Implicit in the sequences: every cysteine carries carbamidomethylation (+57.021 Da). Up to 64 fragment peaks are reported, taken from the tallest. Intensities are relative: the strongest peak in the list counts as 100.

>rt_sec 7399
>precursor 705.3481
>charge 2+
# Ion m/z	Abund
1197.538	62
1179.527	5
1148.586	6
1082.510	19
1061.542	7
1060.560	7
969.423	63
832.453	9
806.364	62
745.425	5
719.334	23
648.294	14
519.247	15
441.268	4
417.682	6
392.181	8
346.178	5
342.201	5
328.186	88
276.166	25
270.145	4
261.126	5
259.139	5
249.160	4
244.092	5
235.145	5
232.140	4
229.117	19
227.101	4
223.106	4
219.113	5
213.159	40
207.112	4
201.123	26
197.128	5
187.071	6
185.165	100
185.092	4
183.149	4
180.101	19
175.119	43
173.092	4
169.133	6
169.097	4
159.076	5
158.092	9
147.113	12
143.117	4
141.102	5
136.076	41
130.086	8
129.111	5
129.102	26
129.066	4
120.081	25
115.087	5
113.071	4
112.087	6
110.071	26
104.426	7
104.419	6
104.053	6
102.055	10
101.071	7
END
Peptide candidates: {"VIDLYSAENETR": "99%"}
Monoisotopic mass: 1408.6834 Da
Precursor error: -1.3 ppm
Intensity explained: 71%
Measured neutral mass: 1408.682 Da
Order taken from the database: V1-I2, N9-E10
Matched peaks: 185.165 is a2, 328.186 is b3, 969.423 is y8, 1197.538 is y10, 806.364 is y7, 175.119 is y1, 136.076 is immonium Y, 213.159 is b2, 201.123 is internal ID-CO, 276.166 is y2, 719.334 is y6, 1082.510 is y9, 229.117 is internal ID, 519.247 is y4, 648.294 is y5, 102.055 is immonium E, 158.092 is y1-NH3, 392.181 is internal DLY, 112.087 is immonium R-NH3, 342.201 is internal IDL, 159.076 is internal SA, 1179.527 is y10-H2O, 244.092 is internal EN, 259.139 is y2-NH3, 441.268 is b4

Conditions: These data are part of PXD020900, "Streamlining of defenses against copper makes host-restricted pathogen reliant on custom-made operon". The material is from Bordetella bronchiseptica. The sample: material: cells; medium: Stainer-Scholte medium. Digestion enzyme: trypsin. MS used: Q Exactive.